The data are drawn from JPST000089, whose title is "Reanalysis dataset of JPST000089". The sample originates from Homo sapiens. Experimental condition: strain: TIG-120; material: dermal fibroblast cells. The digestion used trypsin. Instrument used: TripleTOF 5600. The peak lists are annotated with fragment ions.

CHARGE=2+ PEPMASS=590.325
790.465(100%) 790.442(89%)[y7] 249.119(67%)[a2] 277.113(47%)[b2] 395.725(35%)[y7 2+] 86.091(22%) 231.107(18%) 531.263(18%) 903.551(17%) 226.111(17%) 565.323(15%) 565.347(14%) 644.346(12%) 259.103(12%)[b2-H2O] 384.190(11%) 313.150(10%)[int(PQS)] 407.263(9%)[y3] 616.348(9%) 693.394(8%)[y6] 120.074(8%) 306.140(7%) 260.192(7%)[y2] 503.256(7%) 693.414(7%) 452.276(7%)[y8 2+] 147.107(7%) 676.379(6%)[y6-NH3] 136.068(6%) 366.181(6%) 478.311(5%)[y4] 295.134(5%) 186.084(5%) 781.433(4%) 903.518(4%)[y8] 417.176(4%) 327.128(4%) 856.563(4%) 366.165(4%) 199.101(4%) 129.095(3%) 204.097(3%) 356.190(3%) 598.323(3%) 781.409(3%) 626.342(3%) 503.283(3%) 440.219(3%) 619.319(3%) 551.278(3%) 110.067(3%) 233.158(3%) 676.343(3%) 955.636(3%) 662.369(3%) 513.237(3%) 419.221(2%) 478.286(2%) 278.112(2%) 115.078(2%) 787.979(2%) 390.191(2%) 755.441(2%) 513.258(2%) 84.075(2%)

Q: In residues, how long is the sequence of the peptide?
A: The peptide has 10 residues.

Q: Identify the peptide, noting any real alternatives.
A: EFLPQSAFLK 0.99

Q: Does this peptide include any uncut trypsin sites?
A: No.